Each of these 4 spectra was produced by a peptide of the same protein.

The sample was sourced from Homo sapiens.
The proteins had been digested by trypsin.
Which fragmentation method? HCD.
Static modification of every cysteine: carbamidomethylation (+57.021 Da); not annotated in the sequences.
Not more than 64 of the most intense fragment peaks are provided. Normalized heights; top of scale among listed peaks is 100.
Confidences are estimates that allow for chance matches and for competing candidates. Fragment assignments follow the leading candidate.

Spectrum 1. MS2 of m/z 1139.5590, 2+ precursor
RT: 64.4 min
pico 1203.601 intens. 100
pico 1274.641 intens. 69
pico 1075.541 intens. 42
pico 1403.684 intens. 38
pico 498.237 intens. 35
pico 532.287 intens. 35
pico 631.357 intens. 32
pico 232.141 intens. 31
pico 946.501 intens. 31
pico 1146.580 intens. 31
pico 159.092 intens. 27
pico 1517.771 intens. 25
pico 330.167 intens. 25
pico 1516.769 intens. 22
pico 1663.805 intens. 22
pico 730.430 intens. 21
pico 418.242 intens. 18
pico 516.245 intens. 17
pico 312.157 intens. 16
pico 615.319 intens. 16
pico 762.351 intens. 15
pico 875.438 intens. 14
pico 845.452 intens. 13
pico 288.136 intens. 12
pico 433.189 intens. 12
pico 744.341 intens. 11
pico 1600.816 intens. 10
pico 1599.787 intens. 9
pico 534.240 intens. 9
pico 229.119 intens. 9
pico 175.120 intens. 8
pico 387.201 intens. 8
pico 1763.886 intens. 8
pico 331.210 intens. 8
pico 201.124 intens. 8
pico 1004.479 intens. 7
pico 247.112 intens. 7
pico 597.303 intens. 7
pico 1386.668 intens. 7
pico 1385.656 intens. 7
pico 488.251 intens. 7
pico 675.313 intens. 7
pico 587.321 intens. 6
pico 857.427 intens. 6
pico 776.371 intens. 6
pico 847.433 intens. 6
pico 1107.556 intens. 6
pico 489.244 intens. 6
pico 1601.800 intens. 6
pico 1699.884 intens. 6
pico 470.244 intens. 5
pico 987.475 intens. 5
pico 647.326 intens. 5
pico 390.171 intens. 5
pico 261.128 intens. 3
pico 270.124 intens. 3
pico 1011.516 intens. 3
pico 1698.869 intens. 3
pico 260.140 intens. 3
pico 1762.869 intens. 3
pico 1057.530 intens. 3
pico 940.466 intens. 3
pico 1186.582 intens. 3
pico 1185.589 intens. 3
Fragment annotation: y1 +R at 175.120; y2 +G at 232.141; y3 +V at 331.210; y4 +S at 418.242; y5 +N at 532.287; y6 +V at 631.357; y7 +V at 730.430; y8 +D at 845.452; y9 +T at 946.501; y10 +E at 1075.541; y11 +A at 1146.580; y12 +G at 1203.601; y13 +A at 1274.641; y14 +E at 1403.684; y15 +L at 1516.769; y16 +M(+15.99) at 1663.805; y17 +V at 1762.869; b2 +DI at 229.119; b3 +T at 330.167; b4 +W at 516.245; b5 +V at 615.319; b6 +M(+15.99) at 762.351; b7 +L at 875.438; b8 +E at 1004.479; y10-H2O at 1057.530; y12-H2O at 1185.589; y12-NH3 at 1186.582; y14-NH3 at 1386.668; y17-CH4SO at 1698.869; b3-H2O at 312.157; b4-H2O at 498.237; b5-H2O at 597.303; b6-H2O at 744.341; b7-H2O at 857.427; b9-CH4SO at 1011.516; a2 at 201.124; a4 at 488.251; a5 at 587.321; p-CH4SO++ at 1107.556; int(VM(+15.99)) at 247.112; int(TW-CO) at 260.140; int(M(+15.99)L) at 261.128; int(TW-H2O) at 270.124; int(TW) at 288.136; int(M(+15.99)LE) at 390.171; int(WVM(+15.99)) at 433.189; int(TWVM(+15.99)) at 534.240; imm W at 159.092; y15 isotope at 1517.771; y17-CH4SO isotope at 1699.884
Best hit: DITWVM(+15.99)LEAGAETDVVNSVGR, confident

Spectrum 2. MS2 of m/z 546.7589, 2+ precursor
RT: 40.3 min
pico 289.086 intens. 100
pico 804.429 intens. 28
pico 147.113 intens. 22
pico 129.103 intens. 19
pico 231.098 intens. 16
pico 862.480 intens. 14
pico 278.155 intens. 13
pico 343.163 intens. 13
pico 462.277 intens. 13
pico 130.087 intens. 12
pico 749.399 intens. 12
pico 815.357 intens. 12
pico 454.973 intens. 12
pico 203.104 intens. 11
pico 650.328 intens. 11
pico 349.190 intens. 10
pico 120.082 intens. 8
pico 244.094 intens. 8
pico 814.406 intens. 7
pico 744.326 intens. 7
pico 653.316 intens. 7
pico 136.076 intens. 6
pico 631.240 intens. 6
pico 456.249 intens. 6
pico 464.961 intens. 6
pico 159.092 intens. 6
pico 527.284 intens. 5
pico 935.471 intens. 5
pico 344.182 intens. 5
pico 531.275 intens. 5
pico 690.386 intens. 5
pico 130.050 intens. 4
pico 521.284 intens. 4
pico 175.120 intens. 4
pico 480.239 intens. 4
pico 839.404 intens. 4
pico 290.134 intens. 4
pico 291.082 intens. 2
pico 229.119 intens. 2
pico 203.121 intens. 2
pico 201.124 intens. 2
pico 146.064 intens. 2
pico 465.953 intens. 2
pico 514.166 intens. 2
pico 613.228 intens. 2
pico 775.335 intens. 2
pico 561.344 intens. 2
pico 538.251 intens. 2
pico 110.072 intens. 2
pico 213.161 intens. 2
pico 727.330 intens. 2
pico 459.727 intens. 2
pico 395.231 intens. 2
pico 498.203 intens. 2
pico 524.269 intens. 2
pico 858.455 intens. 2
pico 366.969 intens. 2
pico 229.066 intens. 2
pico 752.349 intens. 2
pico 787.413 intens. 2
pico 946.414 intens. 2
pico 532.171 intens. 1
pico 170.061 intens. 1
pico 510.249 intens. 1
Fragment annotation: y1 +K at 147.113; y2 +M at 278.155; y3 +A at 349.190; y4 +L at 462.277; y5 +V at 561.344; y6 +E at 690.386; y7 +N at 804.429; y8 +M at 935.471; b2 +(+42.01)-DM at 289.086; b4 +NE at 532.171; b5 +V at 631.240; b6 +L at 744.326; b7 +A at 815.357; b8 +M at 946.414; y1-H2O at 129.103; y1-NH3 at 130.087; y7-NH3 at 787.413; y8-NH3++ at 459.727; b4-H2O at 514.166; b5-H2O at 613.228; a1 at 130.050; p-NH3++ at 538.251; int(EV-CO) at 201.124; int(VL) at 213.161; int(EV) at 229.119; int(NE) at 244.094; int(NEV) at 343.163; int(NEVL) at 456.249
Best hit: (+42.01)-DMNEVLAMK, confident

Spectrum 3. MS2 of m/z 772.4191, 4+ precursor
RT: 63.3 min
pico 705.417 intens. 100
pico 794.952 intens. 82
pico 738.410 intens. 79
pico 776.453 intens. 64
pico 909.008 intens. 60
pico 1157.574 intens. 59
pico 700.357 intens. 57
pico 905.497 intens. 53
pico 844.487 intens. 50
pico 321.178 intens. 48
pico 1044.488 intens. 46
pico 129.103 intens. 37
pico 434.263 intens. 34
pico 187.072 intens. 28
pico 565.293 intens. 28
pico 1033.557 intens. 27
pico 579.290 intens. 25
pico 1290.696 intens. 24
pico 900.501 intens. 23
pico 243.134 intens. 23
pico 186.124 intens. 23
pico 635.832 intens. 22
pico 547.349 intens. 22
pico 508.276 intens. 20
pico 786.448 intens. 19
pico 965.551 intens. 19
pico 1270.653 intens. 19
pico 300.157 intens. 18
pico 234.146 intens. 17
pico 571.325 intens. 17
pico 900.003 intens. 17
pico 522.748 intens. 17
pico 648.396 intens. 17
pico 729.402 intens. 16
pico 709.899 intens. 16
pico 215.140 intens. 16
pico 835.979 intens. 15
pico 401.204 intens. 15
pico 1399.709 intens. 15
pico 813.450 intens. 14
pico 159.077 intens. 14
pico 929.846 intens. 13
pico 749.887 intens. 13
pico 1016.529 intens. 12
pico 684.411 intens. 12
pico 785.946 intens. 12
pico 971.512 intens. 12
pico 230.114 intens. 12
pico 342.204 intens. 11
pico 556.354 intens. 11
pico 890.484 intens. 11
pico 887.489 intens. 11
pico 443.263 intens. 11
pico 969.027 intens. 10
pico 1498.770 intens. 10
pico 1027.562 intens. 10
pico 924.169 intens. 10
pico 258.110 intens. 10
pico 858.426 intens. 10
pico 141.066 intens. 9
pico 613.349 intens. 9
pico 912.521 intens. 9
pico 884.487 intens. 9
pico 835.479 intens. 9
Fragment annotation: y2 +SK at 234.146; y3 +S at 321.178; y4 +L at 434.263; y5 +L at 547.349; y6 +T at 648.396; y7 +G at 705.417; y8 +A at 776.453; y9 +E at 905.497; y10 +Q at 1033.557; y13 +GTV at 1290.696; y14++ +K at 709.899; y15++ +G at 738.410; y16++ +I at 794.952; y17++ +V at 844.487; y18++ +E at 909.008; y19++ +L at 965.551; y26+++ at 929.846; b2 +GE at 187.072; b3 +L at 300.157; b4 +T at 401.204; b9 at 1044.488; b9++ at 522.748; b10 +L at 1157.574; b10++ at 579.290; b11 +L at 1270.653; b11++ at 635.832; b12 +E at 1399.709; b12++ at 700.357; b13 +V at 1498.770; b13++ at 749.887; b19++ at 1027.562; y1-H2O at 129.103; y9-H2O at 887.489; y10-NH3 at 1016.529; y10-H2O++ at 508.276; y15-H2O++ at 729.402; y16-H2O++ at 785.946; y17-H2O++ at 835.479; y17-NH3++ at 835.979; y18-H2O++ at 900.003; y18-NH3++ at 900.501; b16-NH3++ at 890.484; b18-H2O++ at 969.027; a2 at 159.077; int(GK) at 186.124; int(LT) at 215.140; int(TQ) at 230.114; int(EL) at 243.134; int(QE) at 258.110; int(LEV) at 342.204; y16-H2O++ isotope at 786.448
Best hit: GELTQEEKELLEVIGKGTVQEAGTLLSSK, confident

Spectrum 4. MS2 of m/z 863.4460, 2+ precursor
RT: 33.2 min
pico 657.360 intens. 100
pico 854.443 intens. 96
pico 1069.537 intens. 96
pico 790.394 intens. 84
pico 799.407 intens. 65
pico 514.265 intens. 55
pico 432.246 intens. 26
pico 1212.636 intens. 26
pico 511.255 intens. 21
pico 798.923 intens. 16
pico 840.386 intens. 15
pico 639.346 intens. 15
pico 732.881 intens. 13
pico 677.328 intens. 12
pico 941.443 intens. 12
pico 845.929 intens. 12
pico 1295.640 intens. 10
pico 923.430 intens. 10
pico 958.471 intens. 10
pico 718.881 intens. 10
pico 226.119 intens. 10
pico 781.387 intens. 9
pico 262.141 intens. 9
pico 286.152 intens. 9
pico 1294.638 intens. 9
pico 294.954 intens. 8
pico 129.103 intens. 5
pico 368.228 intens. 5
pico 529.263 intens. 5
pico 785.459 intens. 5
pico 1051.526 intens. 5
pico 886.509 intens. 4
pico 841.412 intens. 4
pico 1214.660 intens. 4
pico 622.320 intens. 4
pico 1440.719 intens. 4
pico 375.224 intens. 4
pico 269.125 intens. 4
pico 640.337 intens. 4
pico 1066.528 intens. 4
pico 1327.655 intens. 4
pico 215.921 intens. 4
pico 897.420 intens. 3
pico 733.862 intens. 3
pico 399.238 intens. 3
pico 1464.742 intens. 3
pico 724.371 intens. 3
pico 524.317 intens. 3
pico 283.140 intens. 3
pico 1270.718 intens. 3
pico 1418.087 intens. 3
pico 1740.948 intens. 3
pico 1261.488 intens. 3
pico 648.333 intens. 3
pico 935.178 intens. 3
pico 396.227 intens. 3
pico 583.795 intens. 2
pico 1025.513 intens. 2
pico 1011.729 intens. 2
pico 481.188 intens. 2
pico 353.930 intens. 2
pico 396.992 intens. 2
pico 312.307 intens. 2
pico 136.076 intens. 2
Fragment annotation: y2 +DK at 262.141; y3 +L at 375.224; y4 +G at 432.246; y6 +PQ at 657.360; y7 +K at 785.459; y8 +T at 886.509; y10 +YY at 1212.636; y11 +D at 1327.655; y12 +L at 1440.719; y13++ +R at 798.923; b2 +ER at 286.152; b3 +L at 399.238; b4 +D at 514.265; b5 +Y at 677.328; b6 +Y at 840.386; b7 +T at 941.443; b8 +K at 1069.537; b9++ +P at 583.795; b10 +Q at 1294.638; b12 +GL at 1464.742; b12++ at 732.881; b13++ +D at 790.394; y1-H2O at 129.103; y6-H2O at 639.346; y6-NH3 at 640.337; b2-NH3 at 269.125; b7-H2O at 923.430; b8-H2O at 1051.526; b12-NH3++ at 724.371; b13-H2O++ at 781.387; p-H2O++ at 854.443; int(PQ) at 226.119; int(PQG) at 283.140; int(PQGL) at 396.227; int(PQGLD) at 511.255; imm Y at 136.076; b10 isotope at 1295.640
Best hit: ERLDYYTKPQGLDK, confident

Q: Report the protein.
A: Ankyrin repeat and MYND domain-containing protein 2 (ANKMY2, Q8IV38).

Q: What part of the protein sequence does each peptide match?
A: GELTQEEKELLEVIGKGTVQEAGTLLSSK (7-35), DITWVMLEAGAETDVVNSVGR (94-114), ERLDYYTKPQGLDK (139-152), DMNEVLAMK (213-221).

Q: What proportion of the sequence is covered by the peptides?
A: Covered residues: 73/441 (17%).